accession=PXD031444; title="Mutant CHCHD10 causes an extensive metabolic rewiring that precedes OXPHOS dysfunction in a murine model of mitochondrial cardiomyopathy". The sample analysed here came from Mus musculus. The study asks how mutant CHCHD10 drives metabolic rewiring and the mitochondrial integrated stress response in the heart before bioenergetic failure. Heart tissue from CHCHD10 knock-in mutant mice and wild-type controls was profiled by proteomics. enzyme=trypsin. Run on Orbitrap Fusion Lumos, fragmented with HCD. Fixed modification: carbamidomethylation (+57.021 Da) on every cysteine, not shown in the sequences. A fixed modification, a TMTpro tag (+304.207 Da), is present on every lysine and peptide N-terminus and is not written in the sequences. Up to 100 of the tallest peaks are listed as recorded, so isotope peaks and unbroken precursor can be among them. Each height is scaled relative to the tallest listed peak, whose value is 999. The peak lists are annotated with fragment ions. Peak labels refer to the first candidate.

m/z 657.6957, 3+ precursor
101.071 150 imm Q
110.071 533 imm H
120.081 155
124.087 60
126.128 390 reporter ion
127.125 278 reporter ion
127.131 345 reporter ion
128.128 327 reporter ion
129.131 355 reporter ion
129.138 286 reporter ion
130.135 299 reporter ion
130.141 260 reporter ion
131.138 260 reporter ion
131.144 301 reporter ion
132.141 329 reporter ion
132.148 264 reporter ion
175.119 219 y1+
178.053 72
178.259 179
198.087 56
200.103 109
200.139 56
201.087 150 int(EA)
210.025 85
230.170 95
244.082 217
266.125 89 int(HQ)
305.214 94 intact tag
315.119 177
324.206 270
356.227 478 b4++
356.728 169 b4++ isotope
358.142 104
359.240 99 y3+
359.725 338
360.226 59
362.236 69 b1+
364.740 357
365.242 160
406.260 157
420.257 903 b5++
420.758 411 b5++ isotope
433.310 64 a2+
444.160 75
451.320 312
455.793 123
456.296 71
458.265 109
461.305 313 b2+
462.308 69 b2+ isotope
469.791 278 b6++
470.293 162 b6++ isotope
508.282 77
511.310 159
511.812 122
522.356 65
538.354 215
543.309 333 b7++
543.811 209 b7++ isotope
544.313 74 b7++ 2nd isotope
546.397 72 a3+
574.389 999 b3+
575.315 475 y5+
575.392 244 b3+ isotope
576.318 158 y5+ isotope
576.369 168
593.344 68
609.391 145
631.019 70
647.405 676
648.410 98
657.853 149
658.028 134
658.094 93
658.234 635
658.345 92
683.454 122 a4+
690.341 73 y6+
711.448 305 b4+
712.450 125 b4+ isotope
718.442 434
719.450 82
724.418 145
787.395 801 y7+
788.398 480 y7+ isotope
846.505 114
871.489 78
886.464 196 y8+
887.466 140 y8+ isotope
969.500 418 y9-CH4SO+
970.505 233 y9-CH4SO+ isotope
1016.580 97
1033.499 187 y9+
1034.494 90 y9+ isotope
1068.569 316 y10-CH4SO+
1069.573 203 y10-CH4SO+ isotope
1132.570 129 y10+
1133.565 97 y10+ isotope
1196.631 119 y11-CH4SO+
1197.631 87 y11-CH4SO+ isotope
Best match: GVLHQVM[Oxidation]VPDSEALR
Conf.: confident
Monoisotopic mass: 1970.0580 Da
Precursor error: +3.7 ppm
Bond coverage: 12 of 14
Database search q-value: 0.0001
Source protein: DnaJ homolog subfamily C member 11 (Dnajc11, Q5U458)
Location: 533-547
Species: Mus musculus
Residues whose order the peaks leave open: S11-E12, A13-L14